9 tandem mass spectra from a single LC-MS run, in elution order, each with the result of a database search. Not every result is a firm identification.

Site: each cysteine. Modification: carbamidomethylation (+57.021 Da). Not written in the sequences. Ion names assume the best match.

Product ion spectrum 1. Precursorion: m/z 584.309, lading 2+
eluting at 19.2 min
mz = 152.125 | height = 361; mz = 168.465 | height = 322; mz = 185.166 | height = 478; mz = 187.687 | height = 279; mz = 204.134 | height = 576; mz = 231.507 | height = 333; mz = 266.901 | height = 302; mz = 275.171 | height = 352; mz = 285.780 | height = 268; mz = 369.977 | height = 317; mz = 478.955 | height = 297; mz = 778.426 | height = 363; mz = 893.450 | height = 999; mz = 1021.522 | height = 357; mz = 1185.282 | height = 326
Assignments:
m/z 204.134: y2 +GK
m/z 275.171: y3 +A
m/z 778.426: b6
m/z 893.450: b7 +D
m/z 1021.522: b9 +AG
Sequences that fit:
  RLHIEEDAGK: 65%
  RLHLEEDAGK: 25%
Mass alone cannot separate the I and L versions.
Measured neutral mass: 1166.603 Da

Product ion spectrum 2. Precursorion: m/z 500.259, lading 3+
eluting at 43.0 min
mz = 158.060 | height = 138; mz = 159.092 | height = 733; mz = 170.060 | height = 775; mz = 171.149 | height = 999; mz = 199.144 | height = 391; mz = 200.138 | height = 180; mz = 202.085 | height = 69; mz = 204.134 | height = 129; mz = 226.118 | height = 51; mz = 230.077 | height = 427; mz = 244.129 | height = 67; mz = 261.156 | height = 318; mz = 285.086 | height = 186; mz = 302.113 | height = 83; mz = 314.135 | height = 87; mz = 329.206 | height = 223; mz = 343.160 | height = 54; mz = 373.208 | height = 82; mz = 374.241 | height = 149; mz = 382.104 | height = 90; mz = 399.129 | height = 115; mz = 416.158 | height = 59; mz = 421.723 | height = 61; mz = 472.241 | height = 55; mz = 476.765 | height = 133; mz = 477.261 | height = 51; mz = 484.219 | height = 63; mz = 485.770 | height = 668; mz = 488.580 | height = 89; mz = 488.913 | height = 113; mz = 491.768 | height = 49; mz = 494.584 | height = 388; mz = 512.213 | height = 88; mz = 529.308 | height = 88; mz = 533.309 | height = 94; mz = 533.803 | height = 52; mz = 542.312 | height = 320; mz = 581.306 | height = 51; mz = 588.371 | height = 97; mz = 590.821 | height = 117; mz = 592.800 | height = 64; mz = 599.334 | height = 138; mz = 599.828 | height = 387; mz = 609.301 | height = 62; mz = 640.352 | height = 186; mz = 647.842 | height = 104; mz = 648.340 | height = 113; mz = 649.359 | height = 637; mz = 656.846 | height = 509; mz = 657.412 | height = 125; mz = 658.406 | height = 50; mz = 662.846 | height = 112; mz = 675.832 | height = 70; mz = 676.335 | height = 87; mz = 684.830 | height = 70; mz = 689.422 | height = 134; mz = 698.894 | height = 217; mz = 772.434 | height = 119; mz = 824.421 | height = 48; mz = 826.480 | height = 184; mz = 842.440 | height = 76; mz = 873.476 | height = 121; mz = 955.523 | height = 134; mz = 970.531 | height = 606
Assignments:
m/z 373.208: y3 +PEK
m/z 529.308: y4 +R
m/z 329.206: y5^2 +K
m/z 772.434: y6 +D
m/z 873.476: y7 +T
m/z 970.531: y8 +P
m/z 485.770: y8^2
m/z 542.312: y9^2 +L
m/z 599.334: y10^2 +N
m/z 656.846: y11^2 +D
m/z 302.113: b2 +WD
m/z 416.158: b3 +N
m/z 476.765: y8-H2O^2
m/z 477.261: y8-NH3^2
m/z 533.309: y9-H2O^2
m/z 533.803: y9-NH3^2
m/z 590.821: y10-NH3^2
m/z 647.842: y11-H2O^2
m/z 648.340: y11-NH3^2
m/z 399.129: b3-NH3
m/z 512.213: b4-NH3
m/z 494.584: parent-NH3^3
m/z 230.077: int(DN)
m/z 244.129: int(DK)
m/z 314.135: int(PTD)
m/z 343.160: int(DNL)
m/z 159.092: imm. W
Sequences that fit:
  WDNLPTDKRPEK: 99%
Formula: C66H103N19O21; Monoisotopic mass: 1497.7576 Da; Source protein: 3-isopropylmalate dehydrogenase (leuB, O66607); Taxon: Aquifex aeolicus; Measured neutral mass: 1497.755 Da; Stretches of unproven order: P10-K12
Likely co-fragmented peptide: VVVDKEHTTIIGGK, 3+, precursor 499.29. Ions: b2 199.144, y2 204.134, y3 261.156, y4 374.241, y6 588.371, y7 689.422, y8 826.480, y9 955.523

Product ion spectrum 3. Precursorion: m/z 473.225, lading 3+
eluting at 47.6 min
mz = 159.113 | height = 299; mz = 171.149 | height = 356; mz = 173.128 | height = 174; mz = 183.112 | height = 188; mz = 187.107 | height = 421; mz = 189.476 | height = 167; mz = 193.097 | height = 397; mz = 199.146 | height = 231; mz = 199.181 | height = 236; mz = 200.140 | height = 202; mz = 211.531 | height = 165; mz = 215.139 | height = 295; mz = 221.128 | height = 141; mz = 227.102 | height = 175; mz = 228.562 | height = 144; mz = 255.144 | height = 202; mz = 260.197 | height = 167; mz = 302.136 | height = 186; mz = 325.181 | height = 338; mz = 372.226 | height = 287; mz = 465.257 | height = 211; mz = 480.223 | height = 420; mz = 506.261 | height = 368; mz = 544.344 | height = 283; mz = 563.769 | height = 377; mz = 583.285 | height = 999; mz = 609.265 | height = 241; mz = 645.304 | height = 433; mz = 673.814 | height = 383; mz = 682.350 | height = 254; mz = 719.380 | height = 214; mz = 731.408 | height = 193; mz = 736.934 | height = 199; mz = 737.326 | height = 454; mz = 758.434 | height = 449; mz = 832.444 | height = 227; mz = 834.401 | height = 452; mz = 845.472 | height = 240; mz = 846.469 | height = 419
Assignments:
m/z 260.197: y2 +IK
m/z 506.261: y8^2
m/z 563.769: y9^2 +D
m/z 645.304: y10^2 +Y
m/z 673.814: y11^2 +G
Sequences that fit:
  AGYDTSDREYIK: 90%
Formula: C61H92N16O23; Monoisotopic mass: 1416.6521 Da; Source protein: Glutamate--tRNA ligase (gltX, O67271); Taxon: Aquifex aeolicus; Measured neutral mass: 1416.653 Da; Stretches of unproven order: T5-Y10, I11-K12

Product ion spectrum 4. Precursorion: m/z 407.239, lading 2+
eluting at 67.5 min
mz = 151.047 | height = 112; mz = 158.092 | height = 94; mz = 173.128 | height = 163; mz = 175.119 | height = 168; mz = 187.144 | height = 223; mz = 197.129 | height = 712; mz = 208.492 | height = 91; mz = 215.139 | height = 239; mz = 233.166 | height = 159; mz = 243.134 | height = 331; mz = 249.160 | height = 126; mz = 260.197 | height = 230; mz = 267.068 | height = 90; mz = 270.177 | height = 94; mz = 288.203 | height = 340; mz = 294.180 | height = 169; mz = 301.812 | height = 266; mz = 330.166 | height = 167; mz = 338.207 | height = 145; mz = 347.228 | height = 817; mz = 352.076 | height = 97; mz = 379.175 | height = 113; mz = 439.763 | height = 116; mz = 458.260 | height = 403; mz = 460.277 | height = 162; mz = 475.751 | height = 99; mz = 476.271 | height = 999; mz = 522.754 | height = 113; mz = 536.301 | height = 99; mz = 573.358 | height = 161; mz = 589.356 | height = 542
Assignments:
m/z 347.228: y3 +TVK
m/z 476.271: y4 +E
m/z 589.356: y5 +I
m/z 338.207: b3 +[Gln->pyro-Glu]-QII
m/z 458.260: y4-H2O
m/z 197.129: a2
m/z 215.139: int(IE-CO)
m/z 243.134: int(IE)
m/z 330.166: int(ETV)
Sequences that fit:
  [Gln->pyro-Glu]-QIIETVK: 95%
Formula: C37H64N8O12; Monoisotopic mass: 812.4644 Da; Source protein: Small ribosomal subunit protein uS10 (rpsJ, O66430); Taxon: Aquifex aeolicus; Measured neutral mass: 812.463 Da; Stretches of unproven order: Q1-I2, T5-K7

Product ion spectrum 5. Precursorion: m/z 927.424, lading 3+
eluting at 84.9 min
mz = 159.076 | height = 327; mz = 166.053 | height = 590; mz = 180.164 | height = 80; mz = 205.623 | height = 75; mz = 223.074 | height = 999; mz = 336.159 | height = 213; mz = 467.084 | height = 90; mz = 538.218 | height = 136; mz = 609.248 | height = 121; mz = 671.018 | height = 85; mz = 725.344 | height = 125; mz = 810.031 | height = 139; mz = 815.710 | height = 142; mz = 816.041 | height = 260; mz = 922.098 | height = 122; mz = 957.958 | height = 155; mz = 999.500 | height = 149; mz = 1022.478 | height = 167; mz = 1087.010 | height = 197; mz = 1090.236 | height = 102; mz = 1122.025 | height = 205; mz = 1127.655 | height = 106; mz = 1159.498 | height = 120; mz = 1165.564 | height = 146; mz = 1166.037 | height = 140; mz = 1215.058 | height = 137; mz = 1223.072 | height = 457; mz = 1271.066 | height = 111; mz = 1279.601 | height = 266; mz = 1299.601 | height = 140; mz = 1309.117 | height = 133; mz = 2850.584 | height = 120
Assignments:
m/z 166.053: y1 +M[Oxidation]
m/z 223.074: y2 +G
m/z 336.159: y3 +L
m/z 538.218: y5 +SD
m/z 609.248: y6 +A
m/z 999.500: b8
m/z 957.958: b16^2
m/z 1022.478: b17^2 +E
m/z 1122.025: b19^2 +QA
m/z 1279.601: b22^2 +SDL
m/z 159.076: y2-CH4SO
m/z 1299.601: b23-NH3^2
Sequences that fit:
  KLEEEEQIKEGHTFTDEQASDLGM[Oxidation]: 90%
Formula: C116H182N30O47S; Monoisotopic mass: 2779.2494 Da; Source protein: Succinyl-CoA ligase beta subunit (sucC1, O67330); Taxon: Aquifex aeolicus; Measured neutral mass: 2779.250 Da; Stretches of unproven order: K1-I8, K9-D16, S20-D21

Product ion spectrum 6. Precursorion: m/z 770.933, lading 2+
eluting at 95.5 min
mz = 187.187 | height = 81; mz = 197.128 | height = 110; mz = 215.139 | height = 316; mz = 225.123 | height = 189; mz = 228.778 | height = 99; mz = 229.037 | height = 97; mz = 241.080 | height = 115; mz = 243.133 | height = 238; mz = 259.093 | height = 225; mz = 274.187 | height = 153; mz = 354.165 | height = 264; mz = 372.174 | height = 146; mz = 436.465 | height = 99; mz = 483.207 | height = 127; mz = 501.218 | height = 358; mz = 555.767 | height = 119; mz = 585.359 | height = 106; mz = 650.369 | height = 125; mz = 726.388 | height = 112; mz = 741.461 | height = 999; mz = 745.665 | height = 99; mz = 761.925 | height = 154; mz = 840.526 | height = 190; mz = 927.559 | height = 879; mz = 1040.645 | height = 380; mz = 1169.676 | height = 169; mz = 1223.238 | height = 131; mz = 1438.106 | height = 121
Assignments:
m/z 274.187: y2 +VR
m/z 741.461: y6
m/z 840.526: y7 +V
m/z 927.559: y8 +S
m/z 1040.645: y9 +I
m/z 1169.676: y10 +E
m/z 243.133: b2 +EL
m/z 372.174: b3 +E
m/z 501.218: b4 +E
m/z 225.123: b2-H2O
m/z 354.165: b3-H2O
m/z 483.207: b4-H2O
m/z 215.139: a2
m/z 761.925: parent-H2O^2
m/z 197.128: int(VP)
m/z 241.080: int(EE-H2O)
m/z 259.093: int(EE)
Sequences that fit:
  ELEEISVPLKEVR: 99%
Formula: C68H117N17O23; Monoisotopic mass: 1539.8508 Da; Source protein: ATPase dynein-related AAA domain-containing protein (aq_2011, O67811); Taxon: Aquifex aeolicus; Measured neutral mass: 1539.851 Da; Stretches of unproven order: E1-L2, P8-E11, V12-R13

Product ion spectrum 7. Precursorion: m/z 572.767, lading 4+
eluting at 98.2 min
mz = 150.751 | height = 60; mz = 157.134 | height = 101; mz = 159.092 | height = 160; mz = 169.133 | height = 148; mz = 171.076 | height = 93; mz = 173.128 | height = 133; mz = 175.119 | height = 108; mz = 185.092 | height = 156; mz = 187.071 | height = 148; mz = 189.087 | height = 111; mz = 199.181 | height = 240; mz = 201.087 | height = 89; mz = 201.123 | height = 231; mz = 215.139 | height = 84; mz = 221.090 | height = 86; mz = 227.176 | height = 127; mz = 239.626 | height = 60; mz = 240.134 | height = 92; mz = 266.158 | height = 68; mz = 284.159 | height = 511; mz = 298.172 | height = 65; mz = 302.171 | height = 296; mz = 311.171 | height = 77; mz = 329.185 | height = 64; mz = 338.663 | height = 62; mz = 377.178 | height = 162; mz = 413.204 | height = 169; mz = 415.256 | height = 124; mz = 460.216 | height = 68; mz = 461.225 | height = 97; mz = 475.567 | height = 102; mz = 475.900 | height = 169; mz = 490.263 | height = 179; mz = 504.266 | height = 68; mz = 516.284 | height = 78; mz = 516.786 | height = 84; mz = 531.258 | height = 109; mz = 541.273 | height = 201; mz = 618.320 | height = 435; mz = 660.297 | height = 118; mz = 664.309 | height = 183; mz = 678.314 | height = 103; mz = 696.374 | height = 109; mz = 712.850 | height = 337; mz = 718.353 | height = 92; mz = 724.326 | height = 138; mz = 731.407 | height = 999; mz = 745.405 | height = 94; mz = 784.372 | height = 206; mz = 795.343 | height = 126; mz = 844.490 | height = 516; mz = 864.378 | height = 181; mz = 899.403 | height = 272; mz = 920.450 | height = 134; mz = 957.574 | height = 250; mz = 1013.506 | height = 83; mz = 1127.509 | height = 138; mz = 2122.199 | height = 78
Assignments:
m/z 541.273: y5
m/z 784.372: y7 +GW
m/z 899.403: y8 +D
m/z 1127.509: y10 +DI
m/z 664.309: y12^2 +SL
m/z 712.850: y13^2 +P
m/z 475.567: y13^3
m/z 678.314: b6
m/z 864.378: b8 +AD
m/z 240.134: b2-H2O
m/z 460.216: b4-H2O
m/z 531.258: b5-H2O
m/z 660.297: b6-H2O
m/z 413.204: int(DPSL)
m/z 159.092: imm. W
m/z 475.900: y13^3 13C
Sequences that fit:
  EKGYAEADPSLDIDGWDAAHK: 90%
Formula: C100H146N26O36; Monoisotopic mass: 2287.0393 Da; Source protein: Homoserine dehydrogenase (ENJ61_05525, A0A7C5L2Y5); Taxon: Aquifex aeolicus; Measured neutral mass: 2287.039 Da; Stretches of unproven order: E1-E6, A7-D8, S10-L11, D12-I13, G15-W16, D17-K21
Likely co-fragmented peptide: STLLLQISDR, 2+, precursor 573.33. Ions: y1 175.119, b2 189.087, b3 302.171, y3 377.178, b4 415.256, y4 490.263, y5 618.320, y6 731.407, y7 844.490, y8 957.574

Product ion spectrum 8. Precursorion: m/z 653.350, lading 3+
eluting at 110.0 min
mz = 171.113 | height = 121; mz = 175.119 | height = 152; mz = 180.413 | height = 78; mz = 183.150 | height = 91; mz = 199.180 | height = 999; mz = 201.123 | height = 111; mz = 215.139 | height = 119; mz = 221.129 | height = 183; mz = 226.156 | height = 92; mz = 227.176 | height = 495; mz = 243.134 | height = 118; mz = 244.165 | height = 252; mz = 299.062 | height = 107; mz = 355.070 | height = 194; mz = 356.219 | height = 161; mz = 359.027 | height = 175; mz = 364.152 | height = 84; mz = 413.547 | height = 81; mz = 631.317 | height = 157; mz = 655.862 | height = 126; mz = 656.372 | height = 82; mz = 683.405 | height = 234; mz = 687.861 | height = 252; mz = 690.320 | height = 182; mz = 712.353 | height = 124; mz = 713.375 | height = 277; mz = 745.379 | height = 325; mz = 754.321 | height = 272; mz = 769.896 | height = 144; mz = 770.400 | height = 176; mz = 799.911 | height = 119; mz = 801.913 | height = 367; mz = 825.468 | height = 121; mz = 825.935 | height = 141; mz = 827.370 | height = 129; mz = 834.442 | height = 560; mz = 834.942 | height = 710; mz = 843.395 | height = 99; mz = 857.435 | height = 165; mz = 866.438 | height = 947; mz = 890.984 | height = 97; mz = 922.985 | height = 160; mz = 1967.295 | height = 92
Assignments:
m/z 175.119: y1 +R
m/z 631.317: y11^2
m/z 687.861: y12^2 +I
m/z 745.379: y13^2 +D
m/z 801.913: y14^2 +I
m/z 866.438: y15^2 +E
m/z 922.985: y16^2 +I
m/z 227.176: b2 +II
m/z 356.219: b3 +E
m/z 655.862: y12-CH4SO^2
m/z 713.375: y13-CH4SO^2
m/z 834.442: y15-CH4SO^2
m/z 857.435: y15-H2O^2
m/z 890.984: y16-CH4SO^2
m/z 199.180: a2
m/z 201.123: int(LS)
m/z 215.139: int(IT)
m/z 243.134: int(IE)
m/z 834.942: y15-CH4SO^2 13C
Sequences that fit:
  IIEIDITPNRGDM[Oxidation]LSVR: 90%
Formula: C83H144N24O28S; Monoisotopic mass: 1957.0303 Da; Source protein: Phenylalanine--tRNA ligase beta subunit (pheT, O67620); Taxon: Aquifex aeolicus; Measured neutral mass: 1957.028 Da; Stretches of unproven order: T7-V16

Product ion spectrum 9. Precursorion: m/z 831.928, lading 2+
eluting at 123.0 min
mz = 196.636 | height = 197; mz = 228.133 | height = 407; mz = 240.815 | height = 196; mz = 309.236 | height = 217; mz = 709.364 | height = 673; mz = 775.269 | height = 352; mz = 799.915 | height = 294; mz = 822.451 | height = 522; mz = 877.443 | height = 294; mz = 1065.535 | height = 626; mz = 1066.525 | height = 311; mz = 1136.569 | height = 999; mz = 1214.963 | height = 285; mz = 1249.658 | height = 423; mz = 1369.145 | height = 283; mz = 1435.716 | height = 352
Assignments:
m/z 709.364: y6
m/z 822.451: y7 +I
m/z 1065.535: y9 +NE
m/z 1136.569: y10 +A
m/z 1249.658: y11 +L
m/z 1435.716: y13 +GE
m/z 228.133: b2 +IN
Sequences that fit:
  INGELANEIGNLYSR: 90%
Formula: C71H115N21O25; Monoisotopic mass: 1661.8373 Da; Source protein: Methionine--tRNA ligase (metG, O67298); Taxon: Aquifex aeolicus; Measured neutral mass: 1661.841 Da; Stretches of unproven order: I1-N2, G3-E4, N7-E8, G10-R15

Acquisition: Taxonomy: Aquifex aeolicus. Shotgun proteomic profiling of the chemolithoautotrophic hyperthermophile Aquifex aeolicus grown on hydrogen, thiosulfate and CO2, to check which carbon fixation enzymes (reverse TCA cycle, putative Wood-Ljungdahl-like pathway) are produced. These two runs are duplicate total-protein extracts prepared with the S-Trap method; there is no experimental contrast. Experimental condition: strain: VF5; material: cells; medium: SME mineral medium with H2/CO2 and thiosulfate; time: late exponential phase; extract: soluble fraction. Proteins were cut into peptides with trypsin. Peptides were fragmented with HCD and the spectra were recorded on Q Exactive.